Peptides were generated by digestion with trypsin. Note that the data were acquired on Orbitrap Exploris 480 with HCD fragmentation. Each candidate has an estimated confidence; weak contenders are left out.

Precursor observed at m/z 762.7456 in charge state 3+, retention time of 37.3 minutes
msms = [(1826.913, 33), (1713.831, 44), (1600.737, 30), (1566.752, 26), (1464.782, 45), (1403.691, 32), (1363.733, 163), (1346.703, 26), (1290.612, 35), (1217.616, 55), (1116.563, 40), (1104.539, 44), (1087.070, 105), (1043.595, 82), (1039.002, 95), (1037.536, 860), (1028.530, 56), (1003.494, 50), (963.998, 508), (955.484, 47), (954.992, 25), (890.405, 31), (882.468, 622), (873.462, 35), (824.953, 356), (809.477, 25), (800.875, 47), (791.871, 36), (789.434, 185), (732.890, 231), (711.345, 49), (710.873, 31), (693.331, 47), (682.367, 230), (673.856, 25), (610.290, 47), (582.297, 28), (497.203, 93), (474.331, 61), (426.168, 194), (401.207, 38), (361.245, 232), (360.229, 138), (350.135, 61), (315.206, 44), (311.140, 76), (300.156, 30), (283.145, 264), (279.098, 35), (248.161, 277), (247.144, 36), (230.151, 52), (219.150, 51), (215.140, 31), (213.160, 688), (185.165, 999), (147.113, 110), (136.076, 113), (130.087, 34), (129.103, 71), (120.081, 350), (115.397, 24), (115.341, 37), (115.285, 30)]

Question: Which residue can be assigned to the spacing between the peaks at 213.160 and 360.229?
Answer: The observed gap, 147.069, agrees with the residue mass of phenylalanine (F), 147.068.

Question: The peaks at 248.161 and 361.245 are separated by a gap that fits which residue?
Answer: A residue mass of 113.084, that of leucine or isoleucine (L/I), matches the observed gap of 113.084.

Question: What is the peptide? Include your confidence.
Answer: IVFYDALTPGERDYTAILTK, 99%

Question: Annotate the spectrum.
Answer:
m/z 147.113: y1
m/z 248.161: y2
m/z 361.245: y3
m/z 474.331: y4
m/z 809.477: y7
m/z 1363.733: y12
m/z 682.367: y12^2+
m/z 1464.782: y13
m/z 732.890: y13^2+
m/z 789.434: y14^2+
m/z 824.953: y15^2+
m/z 882.468: y16^2+
m/z 963.998: y17^2+
m/z 1037.536: y18^2+
m/z 1087.070: y19^2+
m/z 213.160: b2
m/z 360.229: b3
m/z 129.103: y1-H2O
m/z 130.087: y1-NH3
m/z 230.151: y2-H2O
m/z 1346.703: y12-NH3
m/z 673.856: y12-NH3^2+
m/z 873.462: y16-H2O^2+
m/z 954.992: y17-H2O^2+
m/z 955.484: y17-NH3^2+
m/z 1028.530: y18-H2O^2+
m/z 185.165: a2
m/z 215.140: int(LT)
m/z 219.150: int(VF-CO)
m/z 247.144: int(VF)
m/z 279.098: int(YD)
m/z 283.145: int(FY-CO)
m/z 300.156: int(DAL)
m/z 311.140: int(FY)
m/z 350.135: int(YDA)
m/z 401.207: int(DALT)
m/z 426.168: int(FYD)
m/z 497.203: int(FYDA)
m/z 120.081: Imm-F
m/z 136.076: Imm-Y

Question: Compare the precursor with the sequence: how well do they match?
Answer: Theoretical m/z = 762.7387, thus error = +9.0 ppm.

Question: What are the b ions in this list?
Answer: b2 and b3.